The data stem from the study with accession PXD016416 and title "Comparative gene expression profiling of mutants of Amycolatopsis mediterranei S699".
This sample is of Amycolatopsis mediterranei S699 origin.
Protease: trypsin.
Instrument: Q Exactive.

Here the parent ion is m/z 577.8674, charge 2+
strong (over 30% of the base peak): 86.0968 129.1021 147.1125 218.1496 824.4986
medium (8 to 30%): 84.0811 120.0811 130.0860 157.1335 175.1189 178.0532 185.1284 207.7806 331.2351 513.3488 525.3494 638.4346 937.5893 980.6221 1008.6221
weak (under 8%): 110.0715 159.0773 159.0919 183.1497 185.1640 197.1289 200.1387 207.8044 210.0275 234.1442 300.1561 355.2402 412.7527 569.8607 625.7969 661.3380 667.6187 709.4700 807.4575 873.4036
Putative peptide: RVVGLLADLAK [0.99]
Monoisotopic mass: 1153.7183 Da
Precursor error: +1.7 ppm
Matched intensity: 81%
Backbone bonds with an ion: 7 of 10
Species: Amycolatopsis mediterranei
Order not fixed by the main ion series: R1-V3, G4-L5
Assignments: 147.1125 (y1); 218.1496 (y2); 331.2351 (y3); 355.2402 (b3); 525.3494 (b5); 638.4346 (b6); 709.4700 (b7); 824.4986 (b8); 412.7527 (b8²⁺); 937.5893 (b9); 1008.6221 (b10); 129.1021 (y1-H2O); 130.0860 (y1-NH3); 200.1387 (y2-H2O); 980.6221 (y10-H2O); 157.1335 (int. LA-CO); 185.1284 (int. LA); 300.1561 (int. LAD); 84.0811 (imm K-NH3); 86.0968 (imm L/I)